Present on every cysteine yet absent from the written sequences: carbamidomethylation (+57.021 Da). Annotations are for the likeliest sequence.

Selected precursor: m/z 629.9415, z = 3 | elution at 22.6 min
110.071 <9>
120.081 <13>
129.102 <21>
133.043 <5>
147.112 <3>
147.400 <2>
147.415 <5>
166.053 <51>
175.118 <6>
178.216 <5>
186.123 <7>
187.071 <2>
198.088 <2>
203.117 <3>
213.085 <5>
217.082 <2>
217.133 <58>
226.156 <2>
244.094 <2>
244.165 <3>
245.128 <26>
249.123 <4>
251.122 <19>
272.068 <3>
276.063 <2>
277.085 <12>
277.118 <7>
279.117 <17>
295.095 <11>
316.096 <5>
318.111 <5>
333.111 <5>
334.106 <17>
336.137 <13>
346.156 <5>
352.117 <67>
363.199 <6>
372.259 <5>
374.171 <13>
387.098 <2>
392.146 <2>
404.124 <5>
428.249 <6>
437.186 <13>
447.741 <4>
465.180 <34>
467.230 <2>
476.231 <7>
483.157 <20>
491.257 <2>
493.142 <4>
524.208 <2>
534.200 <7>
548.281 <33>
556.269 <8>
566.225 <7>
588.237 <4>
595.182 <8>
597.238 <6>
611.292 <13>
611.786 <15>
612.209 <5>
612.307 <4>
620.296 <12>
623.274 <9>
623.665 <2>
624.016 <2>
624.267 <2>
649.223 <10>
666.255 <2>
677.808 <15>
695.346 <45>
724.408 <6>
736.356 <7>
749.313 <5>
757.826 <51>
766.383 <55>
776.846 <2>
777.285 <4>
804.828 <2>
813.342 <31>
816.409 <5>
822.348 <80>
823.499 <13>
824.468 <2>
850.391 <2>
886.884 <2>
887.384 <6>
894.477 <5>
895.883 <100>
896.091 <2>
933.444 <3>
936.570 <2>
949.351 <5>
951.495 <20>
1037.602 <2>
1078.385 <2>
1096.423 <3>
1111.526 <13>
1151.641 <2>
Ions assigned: 175.12 -> y1 +R, 363.20 -> y3 +ST, 491.26 -> y4 +Q, 548.28 -> y5 +G, 695.35 -> y6 +F, 766.38 -> y7 +A, 894.48 -> y8 +K, 447.74 -> y8(2+), 951.50 -> y9 +G, 1111.53 -> y10 +C, 556.27 -> y10(2+), 620.30 -> y11(2+) +Q, 677.81 -> y12(2+) +D, 757.83 -> y13(2+) +C, 822.35 -> y14(2+) +E, 895.88 -> y15(2+) +F, 245.13 -> b2 +PF, 374.17 -> b3 +E, 534.20 -> b4 +C, 649.22 -> b5 +D, 777.29 -> b6 +Q, 597.24 -> b10(2+), 611.29 -> y11-18(2+), 611.79 -> y11-17(2+), 749.31 -> y13-17(2+), 813.34 -> y14-18(2+), 886.88 -> y15-18(2+), 588.24 -> b10-18(2+), 217.13 -> a2, 624.27 -> prec-17(3+), 186.12 -> int. GK, 244.09 -> int. DQ, 249.12 -> int. FE-28, 276.06 -> int. CD, 277.12 -> int. FE, 346.16 -> int. CGK, 404.12 -> int. CDQ, 120.08 -> Imm-F, 133.04 -> Imm-C(cam)
Plausible peptides:
1. PFECDQCGKAFGQSTR (0.99)
Molecular formula: C78H118N24O27S2
Cleavages seen: 14 of 15
Precursor neutral mass: 1886.803 Da
Order not fixed by the main ion series: S14-T15

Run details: Recorded for this sample: run type: standard; material: synthetic tryptic peptide pool. Instrument = Orbitrap Fusion ETD; fragmentation = HCD. No biological sample was used; the peptides were synthesised.